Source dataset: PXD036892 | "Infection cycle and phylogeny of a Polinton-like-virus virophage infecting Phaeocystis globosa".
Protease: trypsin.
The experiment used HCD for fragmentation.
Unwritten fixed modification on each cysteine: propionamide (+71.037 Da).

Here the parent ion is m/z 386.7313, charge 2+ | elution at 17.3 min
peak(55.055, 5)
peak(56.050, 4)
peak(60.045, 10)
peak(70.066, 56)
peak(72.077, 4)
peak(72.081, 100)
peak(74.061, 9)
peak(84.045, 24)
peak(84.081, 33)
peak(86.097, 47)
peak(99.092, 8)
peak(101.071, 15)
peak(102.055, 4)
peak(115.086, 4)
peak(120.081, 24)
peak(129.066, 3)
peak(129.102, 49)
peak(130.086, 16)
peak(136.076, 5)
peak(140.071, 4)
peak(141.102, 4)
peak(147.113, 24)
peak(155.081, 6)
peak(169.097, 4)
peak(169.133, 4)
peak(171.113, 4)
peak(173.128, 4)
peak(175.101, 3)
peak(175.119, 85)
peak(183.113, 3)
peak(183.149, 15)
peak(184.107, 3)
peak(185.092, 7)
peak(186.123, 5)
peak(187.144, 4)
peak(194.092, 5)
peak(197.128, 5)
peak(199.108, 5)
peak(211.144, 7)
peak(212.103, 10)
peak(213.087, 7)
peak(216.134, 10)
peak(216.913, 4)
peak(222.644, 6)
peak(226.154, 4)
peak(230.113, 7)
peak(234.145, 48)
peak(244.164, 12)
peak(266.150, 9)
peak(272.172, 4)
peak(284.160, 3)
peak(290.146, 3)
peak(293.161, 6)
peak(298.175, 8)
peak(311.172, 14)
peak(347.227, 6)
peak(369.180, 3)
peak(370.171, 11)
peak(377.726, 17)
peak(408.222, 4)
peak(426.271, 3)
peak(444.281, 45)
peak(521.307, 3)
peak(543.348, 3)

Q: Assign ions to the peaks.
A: 147.113 (y(1)), 234.145 (y(2)), 347.227 (y(3)), 444.281 (y(4)), 222.644 (y(4)++), 543.348 (y(5)), 230.113 (b(2)), 129.102 (y(1)-H2O), 130.086 (y(1)-NH3), 216.134 (y(2)-H2O), 426.271 (y(4)-H2O), 212.103 (b(2)-H2O), 213.087 (b(2)-NH3), 311.172 (b(3)-H2O), 408.222 (b(4)-H2O), 521.307 (b(5)-H2O), 101.071 (a(1)), 377.726 (prec-H2O++), 169.133 (internal VP-CO), 183.149 (internal PI-CO), 197.128 (internal VP), 211.144 (internal PI), 298.175 (internal TVP), 60.045 (immonium S), 70.066 (immonium P), 72.081 (immonium V), 74.061 (immonium T), 84.045 (immonium Q-NH3), 84.081 (immonium K-NH3), 86.097 (immonium L/I)

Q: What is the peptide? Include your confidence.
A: QTVPISK
Certainty: firm, 99%

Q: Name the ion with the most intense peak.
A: m/z 72.081 is identified as immonium V, representing the immonium ion of valine.

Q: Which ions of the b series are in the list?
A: b2.

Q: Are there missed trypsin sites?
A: The peptide contains none.